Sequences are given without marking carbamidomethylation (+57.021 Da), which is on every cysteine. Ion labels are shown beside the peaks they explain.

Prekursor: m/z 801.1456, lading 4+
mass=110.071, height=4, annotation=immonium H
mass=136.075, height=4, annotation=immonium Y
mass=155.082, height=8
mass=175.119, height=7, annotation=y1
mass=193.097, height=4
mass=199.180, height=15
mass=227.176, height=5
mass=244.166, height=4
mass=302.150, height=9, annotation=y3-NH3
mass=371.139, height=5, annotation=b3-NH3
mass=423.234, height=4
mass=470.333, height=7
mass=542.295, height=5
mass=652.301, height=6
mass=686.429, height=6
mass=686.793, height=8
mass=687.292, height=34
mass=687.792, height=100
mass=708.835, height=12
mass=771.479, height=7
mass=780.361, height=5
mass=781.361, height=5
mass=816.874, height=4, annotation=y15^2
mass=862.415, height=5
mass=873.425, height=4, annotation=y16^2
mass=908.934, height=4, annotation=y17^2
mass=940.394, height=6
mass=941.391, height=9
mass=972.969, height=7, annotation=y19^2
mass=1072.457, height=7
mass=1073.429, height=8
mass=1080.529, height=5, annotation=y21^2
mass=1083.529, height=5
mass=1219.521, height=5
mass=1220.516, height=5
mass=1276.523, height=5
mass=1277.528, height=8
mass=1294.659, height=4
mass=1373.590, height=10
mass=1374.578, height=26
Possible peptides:
1. QMQLQGGSVLNTGAALSYVHANHFTEAGGSR	low, 60%
Observed mass: 3200.553 Da
Likely interfering peptide: IIPGFMCQGGDFTR (2+, m/z 799.88): b2 227.176, y3 423.234, y6 652.301, y7 780.361, y8 940.394

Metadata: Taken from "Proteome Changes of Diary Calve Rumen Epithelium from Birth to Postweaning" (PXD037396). Origin (species): Bos taurus. Recorded for this sample: strain: Holstein; material: rumen epithelium. Protease for the digest: trypsin. Fragmentation by HCD; spectra measured on Q Exactive HF.